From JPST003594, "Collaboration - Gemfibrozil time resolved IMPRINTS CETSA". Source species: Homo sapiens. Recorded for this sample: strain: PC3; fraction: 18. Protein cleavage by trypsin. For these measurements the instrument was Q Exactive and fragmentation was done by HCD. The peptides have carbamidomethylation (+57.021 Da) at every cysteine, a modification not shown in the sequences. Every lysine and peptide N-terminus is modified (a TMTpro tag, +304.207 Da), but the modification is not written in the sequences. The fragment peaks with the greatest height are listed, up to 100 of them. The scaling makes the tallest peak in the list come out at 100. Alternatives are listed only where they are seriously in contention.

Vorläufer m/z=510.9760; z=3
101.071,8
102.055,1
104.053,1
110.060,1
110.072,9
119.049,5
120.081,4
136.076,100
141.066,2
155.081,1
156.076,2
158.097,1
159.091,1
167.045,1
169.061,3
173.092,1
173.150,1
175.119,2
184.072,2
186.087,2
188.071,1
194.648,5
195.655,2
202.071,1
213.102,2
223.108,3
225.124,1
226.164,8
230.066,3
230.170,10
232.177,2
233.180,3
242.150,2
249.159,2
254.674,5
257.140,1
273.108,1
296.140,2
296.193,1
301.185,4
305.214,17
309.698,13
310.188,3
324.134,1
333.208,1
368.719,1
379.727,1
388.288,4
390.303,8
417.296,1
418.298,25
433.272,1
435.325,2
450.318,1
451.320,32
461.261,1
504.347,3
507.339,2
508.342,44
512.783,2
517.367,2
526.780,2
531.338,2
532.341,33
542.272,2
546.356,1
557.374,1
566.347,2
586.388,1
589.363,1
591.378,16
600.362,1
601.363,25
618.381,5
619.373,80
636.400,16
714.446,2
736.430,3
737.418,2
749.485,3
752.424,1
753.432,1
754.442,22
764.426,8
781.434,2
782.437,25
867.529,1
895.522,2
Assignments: y(1) +K at 451.320 | y(1)++ at 226.164 | y(2) +G at 508.342 | y(2)++ at 254.674 | y(3) +Q at 636.400 | y(4) +I at 749.485 | b(1) +L at 418.298 | b(2) +N at 532.341 | b(3) +S at 619.373 | b(4) +Y at 782.437 | b(5) +I at 895.522 | y(3)-NH3++ at 310.188 | b(3)-H2O at 601.363 | b(4)-H2O at 764.426 | a(1) at 390.303 | a(2) at 504.347 | a(3) at 591.378 | a(4) at 754.442 | a(5) at 867.529 | internal QG at 186.087 | internal IQ at 242.150 | immonium Q at 101.071 | immonium Y at 136.076 | whole tag at 305.214
Shortlist:
1. LNSYIQGK (confidence 99%)
Modified residues: only the fixed ones
Precursor mass error: -0.1 ppm
Explained intensity: 76%
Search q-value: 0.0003
Protein: Heme-binding protein 2 (HEBP2, Q9Y5Z4)
Order not fixed by the main ion series: none